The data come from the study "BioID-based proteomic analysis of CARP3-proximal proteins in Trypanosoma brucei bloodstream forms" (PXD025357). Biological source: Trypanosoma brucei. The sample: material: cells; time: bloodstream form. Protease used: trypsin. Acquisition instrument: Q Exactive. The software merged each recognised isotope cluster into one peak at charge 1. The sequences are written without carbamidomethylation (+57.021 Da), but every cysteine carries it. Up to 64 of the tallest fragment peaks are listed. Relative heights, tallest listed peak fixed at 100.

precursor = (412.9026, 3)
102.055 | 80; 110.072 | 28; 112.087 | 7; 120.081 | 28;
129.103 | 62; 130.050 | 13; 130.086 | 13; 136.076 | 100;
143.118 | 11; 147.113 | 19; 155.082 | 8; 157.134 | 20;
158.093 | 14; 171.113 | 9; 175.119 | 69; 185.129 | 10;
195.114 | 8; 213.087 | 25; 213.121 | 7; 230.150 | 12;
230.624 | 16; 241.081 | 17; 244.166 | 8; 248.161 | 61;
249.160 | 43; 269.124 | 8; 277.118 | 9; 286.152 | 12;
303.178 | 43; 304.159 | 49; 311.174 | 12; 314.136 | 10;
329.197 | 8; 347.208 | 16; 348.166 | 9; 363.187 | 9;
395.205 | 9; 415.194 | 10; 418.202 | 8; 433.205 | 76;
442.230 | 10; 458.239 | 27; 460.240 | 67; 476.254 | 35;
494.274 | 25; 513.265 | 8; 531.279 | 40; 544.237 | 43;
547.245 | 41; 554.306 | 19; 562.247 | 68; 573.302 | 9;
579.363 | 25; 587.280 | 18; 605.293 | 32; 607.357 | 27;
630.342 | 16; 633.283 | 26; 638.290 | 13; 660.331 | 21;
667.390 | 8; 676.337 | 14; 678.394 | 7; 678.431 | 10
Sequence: KHEVLVAPDTK (almost certain)
Theoretical neutral mass: 1235.6874 Da | Cleavages seen: 8 of 10 | Protein's organism: Trypanosoma brucei | Stretches of unproven order: K1-E3
What each peak is: immonium E = 102.055; y4 = 460.240; y1-H2O = 129.103; y2 = 248.161; y5 = 531.279; immonium H = 110.072; b5 = 607.357; a5 = 579.363; b4 = 494.274; y1 = 147.113; y6 = 630.342; y4^2 = 230.624; y1-NH3 = 130.086; y2-H2O = 230.150; int. PDT = 314.136; y4-H2O = 442.230; b3 = 395.205; y3 = 363.187; y5-H2O = 513.265